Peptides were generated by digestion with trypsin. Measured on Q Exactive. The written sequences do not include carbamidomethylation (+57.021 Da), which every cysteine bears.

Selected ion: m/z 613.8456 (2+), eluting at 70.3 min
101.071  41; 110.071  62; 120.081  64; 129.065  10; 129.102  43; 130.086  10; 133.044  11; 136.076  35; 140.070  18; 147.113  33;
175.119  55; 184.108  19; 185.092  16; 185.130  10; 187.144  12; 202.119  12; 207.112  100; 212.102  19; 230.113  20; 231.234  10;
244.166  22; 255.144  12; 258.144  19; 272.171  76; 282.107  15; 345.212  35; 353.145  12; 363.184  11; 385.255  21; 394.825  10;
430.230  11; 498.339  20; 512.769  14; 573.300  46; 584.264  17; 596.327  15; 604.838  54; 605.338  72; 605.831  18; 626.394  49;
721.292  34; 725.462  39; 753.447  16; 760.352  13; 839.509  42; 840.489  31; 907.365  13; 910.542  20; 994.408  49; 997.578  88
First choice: QTSANVQILPR - 0.99
Modified residues: none
Formula: C52H91N17O17
Matched intensity: 44%
Bonds covered: 9 of 10
Measured neutral mass: 1225.677 Da
Fragment annotation:
101.071  41 "a1"; 110.071  62 "?"; 120.081  64 "?"; 129.065  10 "?"; 129.102  43 "?"; 130.086  10 "?"; 133.044  11 "?"; 136.076  35 "?"; 140.070  18 "?"; 147.113  33 "?";
175.119  55 "y1"; 184.108  19 "?"; 185.092  16 "?"; 185.130  10 "?"; 187.144  12 "?"; 202.119  12 "a2"; 207.112  100 "?"; 212.102  19 "b2-H2O"; 230.113  20 "b2"; 231.234  10 "?";
244.166  22 "?"; 255.144  12 "y2-NH3"; 258.144  19 "?"; 272.171  76 "y2"; 282.107  15 "?"; 345.212  35 "?"; 353.145  12 "?"; 363.184  11 "?"; 385.255  21 "y3"; 394.825  10 "?";
430.230  11 "?"; 498.339  20 "y4"; 512.769  14 "?"; 573.300  46 "?"; 584.264  17 "b6-NH3"; 596.327  15 "?"; 604.838  54 "p-H2O++"; 605.338  72 "p-H2O++ 13C"; 605.831  18 "?"; 626.394  49 "y5";
721.292  34 "?"; 725.462  39 "y6"; 753.447  16 "?"; 760.352  13 "?"; 839.509  42 "y7"; 840.489  31 "?"; 907.365  13 "?"; 910.542  20 "y8"; 994.408  49 "?"; 997.578  88 "y9"